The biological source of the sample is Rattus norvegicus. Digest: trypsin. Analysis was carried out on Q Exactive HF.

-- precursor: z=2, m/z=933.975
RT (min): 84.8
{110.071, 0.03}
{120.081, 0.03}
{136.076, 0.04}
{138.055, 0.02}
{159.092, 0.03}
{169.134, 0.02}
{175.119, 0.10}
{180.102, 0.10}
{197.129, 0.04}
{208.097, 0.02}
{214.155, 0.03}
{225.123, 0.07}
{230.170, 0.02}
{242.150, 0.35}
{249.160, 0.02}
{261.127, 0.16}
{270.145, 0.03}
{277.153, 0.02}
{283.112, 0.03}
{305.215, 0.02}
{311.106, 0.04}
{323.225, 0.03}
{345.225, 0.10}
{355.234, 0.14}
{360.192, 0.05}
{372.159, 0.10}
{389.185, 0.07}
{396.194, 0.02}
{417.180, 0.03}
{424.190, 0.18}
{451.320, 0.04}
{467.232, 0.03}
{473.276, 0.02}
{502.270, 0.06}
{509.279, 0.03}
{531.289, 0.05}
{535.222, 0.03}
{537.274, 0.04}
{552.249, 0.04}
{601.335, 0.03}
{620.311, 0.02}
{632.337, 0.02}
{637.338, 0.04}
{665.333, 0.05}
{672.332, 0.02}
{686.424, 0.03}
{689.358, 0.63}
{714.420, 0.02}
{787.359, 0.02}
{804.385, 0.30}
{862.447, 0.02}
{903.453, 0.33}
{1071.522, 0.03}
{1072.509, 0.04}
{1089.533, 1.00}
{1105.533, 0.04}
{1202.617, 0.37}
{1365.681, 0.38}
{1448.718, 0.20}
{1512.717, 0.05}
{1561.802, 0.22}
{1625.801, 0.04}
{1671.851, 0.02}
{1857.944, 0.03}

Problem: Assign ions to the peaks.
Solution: 175.12 (y1); 345.23 (y3); 531.29 (y5); 632.34 (y6); 689.36 (y7); 804.39 (y8); 903.45 (y9); 1089.53 (y10); 1202.62 (y11); 1365.68 (y12); 1512.72 (y13); 1625.80 (y14); 242.15 (b2); 355.23 (b3); 502.27 (b4); 665.33 (b5); 672.33 (y7-NH3); 787.36 (y8-NH3); 1071.52 (y10-H2O); 1072.51 (y10-NH3); 1448.72 (y13-CH4SO); 1561.80 (y14-CH4SO); 225.12 (b2-NH3); 601.34 (b5-CH4SO); 714.42 (b6-CH4SO); 214.16 (a2); 637.34 (a5); 249.16 (int YI-CO); 261.13 (int LM[Oxidation]); 277.15 (int YI); 283.11 (int M[Oxidation]Y-CO); 311.11 (int M[Oxidation]Y); 389.19 (int QLM[Oxidation]); 424.19 (int LM[Oxidation]Y); 537.27 (int LM[Oxidation]YI); 552.25 (int QLM[Oxidation]Y); 136.08 (imm. Y); 159.09 (imm. W)

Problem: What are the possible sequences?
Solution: IQLM[Oxidation]YIWVDGTGEGLR - 99%